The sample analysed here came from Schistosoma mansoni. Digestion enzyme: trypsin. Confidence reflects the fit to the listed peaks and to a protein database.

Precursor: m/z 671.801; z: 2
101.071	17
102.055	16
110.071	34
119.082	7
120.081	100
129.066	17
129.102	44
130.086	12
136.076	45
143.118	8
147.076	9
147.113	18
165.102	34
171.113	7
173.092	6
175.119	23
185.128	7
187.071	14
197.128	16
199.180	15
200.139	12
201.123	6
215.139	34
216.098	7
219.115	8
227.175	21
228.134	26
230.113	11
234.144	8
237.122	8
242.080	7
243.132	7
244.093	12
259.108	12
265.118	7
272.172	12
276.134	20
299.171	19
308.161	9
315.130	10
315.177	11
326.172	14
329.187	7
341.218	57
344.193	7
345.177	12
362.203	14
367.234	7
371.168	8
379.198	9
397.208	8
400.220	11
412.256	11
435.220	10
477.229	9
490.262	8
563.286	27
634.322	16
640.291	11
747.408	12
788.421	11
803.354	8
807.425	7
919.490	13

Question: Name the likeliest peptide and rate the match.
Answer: FQYTYYDQSK
Match confidence: near certain

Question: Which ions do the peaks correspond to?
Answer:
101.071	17 Q immonium
102.055	16 ?
110.071	34 ?
119.082	7 ?
120.081	100 F immonium
129.066	17 ?
129.102	44 y1-H2O
130.086	12 y1-NH3
136.076	45 Y immonium
143.118	8 ?
147.076	9 ?
147.113	18 y1
165.102	34 ?
171.113	7 ?
173.092	6 ?
175.119	23 ?
185.128	7 ?
187.071	14 ?
197.128	16 ?
199.180	15 ?
200.139	12 ?
201.123	6 ?
215.139	34 ?
216.098	7 ?
219.115	8 ?
227.175	21 ?
228.134	26 ?
230.113	11 ?
234.144	8 y2
237.122	8 ?
242.080	7 ?
243.132	7 ?
244.093	12 ?
259.108	12 b2-NH3
265.118	7 ?
272.172	12 ?
276.134	20 b2
299.171	19 ?
308.161	9 ?
315.130	10 ?
315.177	11 ?
326.172	14 ?
329.187	7 ?
341.218	57 ?
344.193	7 y3-H2O
345.177	12 y3-NH3
362.203	14 y3
367.234	7 ?
371.168	8 ?
379.198	9 ?
397.208	8 ?
400.220	11 ?
412.256	11 ?
435.220	10 ?
477.229	9 y4
490.262	8 ?
563.286	27 ?
634.322	16 ?
640.291	11 y5
747.408	12 ?
788.421	11 ?
803.354	8 y6
807.425	7 ?
919.490	13 ?

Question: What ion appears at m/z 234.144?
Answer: The signal at m/z 234.144 corresponds to y2, namely the last 2 residues (SK), charge 1+.

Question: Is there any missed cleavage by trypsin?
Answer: Zero missed sites.